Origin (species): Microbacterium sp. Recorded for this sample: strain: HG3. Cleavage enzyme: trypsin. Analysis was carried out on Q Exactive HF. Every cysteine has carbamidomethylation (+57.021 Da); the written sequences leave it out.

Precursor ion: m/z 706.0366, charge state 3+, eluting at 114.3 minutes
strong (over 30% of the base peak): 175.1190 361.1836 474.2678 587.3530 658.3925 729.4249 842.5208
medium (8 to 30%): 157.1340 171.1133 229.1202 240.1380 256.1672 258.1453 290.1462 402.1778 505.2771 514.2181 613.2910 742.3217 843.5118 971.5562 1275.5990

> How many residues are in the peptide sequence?
21 residues in total.

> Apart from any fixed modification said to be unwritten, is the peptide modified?
Nope.

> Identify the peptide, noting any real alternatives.
GLSFGAPTEGEVELAALIADR, confident

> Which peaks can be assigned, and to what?
175.12: y1 +R
290.15: y2 +D
361.18: y3 +A
474.27: y4 +I
587.35: y5 +L
658.39: y6 +A
729.42: y7 +A
971.56: y9 +EL
171.11: b2 +GL
258.15: b3 +S
240.14: b3-H2O
229.12: internal EV
256.17: internal LAA
514.22: internal PTEGE

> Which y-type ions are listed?
y1, y2, y3, y4, y5, y6, y7 and y9.